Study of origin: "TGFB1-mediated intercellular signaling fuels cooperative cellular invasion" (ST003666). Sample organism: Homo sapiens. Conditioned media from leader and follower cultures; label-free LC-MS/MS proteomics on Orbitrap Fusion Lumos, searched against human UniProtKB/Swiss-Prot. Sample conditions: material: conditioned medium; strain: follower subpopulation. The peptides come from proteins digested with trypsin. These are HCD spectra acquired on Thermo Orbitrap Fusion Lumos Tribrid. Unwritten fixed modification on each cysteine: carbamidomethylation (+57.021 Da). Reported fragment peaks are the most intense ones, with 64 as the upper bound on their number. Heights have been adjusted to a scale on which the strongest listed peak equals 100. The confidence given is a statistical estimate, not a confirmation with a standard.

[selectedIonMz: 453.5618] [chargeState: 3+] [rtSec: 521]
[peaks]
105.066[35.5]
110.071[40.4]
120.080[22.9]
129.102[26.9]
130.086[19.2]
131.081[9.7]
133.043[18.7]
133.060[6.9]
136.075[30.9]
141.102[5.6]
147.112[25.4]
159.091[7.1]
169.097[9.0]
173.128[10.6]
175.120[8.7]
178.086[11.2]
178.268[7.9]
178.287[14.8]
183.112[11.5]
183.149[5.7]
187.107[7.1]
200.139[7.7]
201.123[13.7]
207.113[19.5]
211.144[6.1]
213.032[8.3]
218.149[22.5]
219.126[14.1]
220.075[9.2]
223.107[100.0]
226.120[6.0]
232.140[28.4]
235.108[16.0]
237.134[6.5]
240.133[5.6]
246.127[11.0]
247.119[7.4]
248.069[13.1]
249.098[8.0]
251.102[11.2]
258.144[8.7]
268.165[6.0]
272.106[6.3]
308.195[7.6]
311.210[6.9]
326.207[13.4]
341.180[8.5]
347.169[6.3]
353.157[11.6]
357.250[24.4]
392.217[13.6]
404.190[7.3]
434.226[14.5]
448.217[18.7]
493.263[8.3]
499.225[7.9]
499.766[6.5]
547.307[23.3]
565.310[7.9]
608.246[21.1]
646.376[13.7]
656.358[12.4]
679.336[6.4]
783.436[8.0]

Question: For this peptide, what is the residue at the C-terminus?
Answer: Lysine, symbol K.

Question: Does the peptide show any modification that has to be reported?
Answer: None to report.

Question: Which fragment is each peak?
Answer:
- y1, 147.112
- y2, 218.149
- y4, 434.226
- y5, 547.307
- y6, 646.376
- y7, 783.436
- y7^2, 392.217
- y9^2, 499.766
- b2, 248.069
- y1-H2O, 129.102
- y1-NH3, 130.086
- y2-H2O, 200.139
- y2-NH3, 201.123
- a2, 220.075
- internal SQH, 353.157
- imm. H, 110.071
- imm. C(cam), 133.043

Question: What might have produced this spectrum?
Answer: SCISQHVISEAK 99%

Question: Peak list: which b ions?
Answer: b2.